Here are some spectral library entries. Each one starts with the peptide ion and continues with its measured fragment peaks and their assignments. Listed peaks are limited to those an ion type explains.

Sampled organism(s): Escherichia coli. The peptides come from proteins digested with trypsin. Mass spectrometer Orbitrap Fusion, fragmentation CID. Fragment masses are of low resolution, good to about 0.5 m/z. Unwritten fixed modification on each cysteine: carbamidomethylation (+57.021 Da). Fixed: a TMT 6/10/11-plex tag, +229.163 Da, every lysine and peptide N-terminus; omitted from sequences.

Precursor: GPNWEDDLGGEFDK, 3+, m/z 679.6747
376.3;43[y1] 441.4;14[y6++] 491.3;75[y2] 555.8;17[y8++]
578.7;27[b8++] 607.6;52[b9++] 638.3;77[y3] 639.2;39[y3 M+1]
700.6;99[b11++] 767.4;20[y4] 774.3;100[b12++] 813.5;13[b5]
824.2;37[y5] 881.4;20[y6] 882.3;14[y6 M+1] 1043.5;21[b7]
1044.4;14[b7 M+1] 1156.5;28[b8] 1157.5;22[b8 M+1]
Match probability: 0.99

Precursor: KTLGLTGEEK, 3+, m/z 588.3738
344.7;26[b2++] 376.4;45[y1] 401.3;48[b3++] 429.7;55[b4++]
486.4;81[b5++] 505.3;49[y2] 506.3;12[y2 M+1] 536.9;100[b6++]
565.5;55[b7++] 582.3;84[prec-H2O+++] 629.9;62[b8++] 634.4;26[y3]
691.3;84[y4] 694.4;47[b9++] 792.4;68[y5] 793.2;18[y5 M+1]
905.4;13[y6] 962.5;31[y7] 971.6;12[b5]
Match probability: 0.99

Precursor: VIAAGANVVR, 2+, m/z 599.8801
175.1;5[y1] 257.1;3[y2-NH3] 301.2;17[a1] 329.2;38[b1]
373.2;2[y3] 442.3;27[b2] 470.3;3[y4-NH3] 487.3;2[y4]
513.3;20[b3] 558.2;2[y5] 584.4;16[b4] 585.6;1[b4 M+1]
591.0;19[prec-H2O++] 615.4;16[y6] 641.4;12[b5] 686.5;26[y7]
712.4;13[b6] 757.4;51[y8] 826.5;30[b7] 827.4;4[b7 M+1]
870.5;100[y9] 871.7;14[y9 M+1] 925.6;28[b8] 926.6;3[b8 M+1]
1024.6;27[b9] 1025.6;3[b9 M+1]
Match probability: 0.99

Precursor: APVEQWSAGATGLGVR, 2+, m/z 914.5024
273.2;34[a1] 301.2;100[b1] 497.4;24[b3] 602.2;24[y6]
626.3;70[b4] 730.4;43[y8] 754.4;71[b5] 764.8;55[y15++]
801.4;38[y9] 888.4;84[y10] 940.5;43[b6] 1027.5;34[b7]
1028.5;25[b7 M+1] 1074.5;68[y11] 1098.6;30[b8] 1185.5;27[y12-NH3]
1186.6;25[y12-NH3 M+1] 1202.7;56[y12] 1226.6;22[b10] 1331.5;58[y13]
1510.7;25[y15-NH3] 1527.7;74[y15] 1653.8;25[b15]
Match probability: 0.99

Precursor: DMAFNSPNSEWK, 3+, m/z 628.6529
376.3;31[y1] 377.4;6[y1 M+1] 448.3;9[b6++ or a2] 486.5;10[y6-H2O++]
495.1;14[y6++] 539.2;12[y7++] 547.2;6[b3] 554.0;8[b8++]
562.3;51[y2] 597.5;17[b9++] 622.8;7[prec-H2O+++] 653.1;59[b10-H2O++]
661.7;14[b10++] 691.4;7[y3] 692.3;4[y3 M+1] 694.2;7[b4]
746.2;10[b11-H2O++ or b11-NH3++] 755.3;100[b11++] 761.3;11[y4-NH3 or y11-H2O++] 808.3;12[b5]
809.2;6[b5 M+1] 877.3;5[b6-H2O] 895.4;29[b6] 896.3;14[b6 M+1]
989.4;5[y6] 990.4;4[y6 M+1]
Match probability: 0.99

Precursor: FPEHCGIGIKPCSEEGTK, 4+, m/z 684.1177
370.8;9[b4++] 377.3;5[b1] 451.1;9[b5++] 479.2;16[b6++]
533.7;46[b10+++] 535.8;13[b7++] 536.5;14[y10+++] 564.3;8[b8++]
603.3;12[b3] 604.2;6[b3 M+1] 663.4;4[y4] 665.7;14[y14+++]
740.3;17[b4] 741.3;8[b4 M+1] 747.8;27[y9++] 799.9;19[b10++]
803.8;4[y10++] 832.9;100[y11++] 879.4;3[y6] 889.3;11[y12++]
1136.5;12[y8] 1137.5;10[y8 M+1]
Match probability: 0.99